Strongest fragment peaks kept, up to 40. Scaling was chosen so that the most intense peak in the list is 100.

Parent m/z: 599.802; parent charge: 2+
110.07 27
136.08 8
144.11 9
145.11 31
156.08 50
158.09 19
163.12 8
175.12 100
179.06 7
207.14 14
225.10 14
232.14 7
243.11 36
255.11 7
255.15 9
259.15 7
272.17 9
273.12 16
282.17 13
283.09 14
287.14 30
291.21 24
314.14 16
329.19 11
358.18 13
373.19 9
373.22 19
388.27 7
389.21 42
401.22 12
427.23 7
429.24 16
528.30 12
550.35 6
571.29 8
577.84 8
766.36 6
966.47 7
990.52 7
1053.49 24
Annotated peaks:
175.12	y1
272.17	y2
373.22	y3
401.22	b3
158.09	y1-NH3
255.15	y2-NH3
136.08	immonium Y
145.11	cleaved tag
Candidates: {"[+144.1021]-GAQYFN[+0.9840]TPR": "highly likely"}
Modifications: an iTRAQ 4-plex tag on the N-terminus and deamidation on N6
Bonds covered: 4 of 8
Source protein: Calicin (Ccin, Q8CDE2)
Position in protein: 107-115
Neutral mass: 1197.589 Da

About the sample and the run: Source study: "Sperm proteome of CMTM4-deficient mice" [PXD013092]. The sample under study is from Mus musculus. Experimental condition: material: sperm; itraq mix: Cmtm4 knockout and wild type. Protease used: trypsin. Spectrometer: Q Exactive.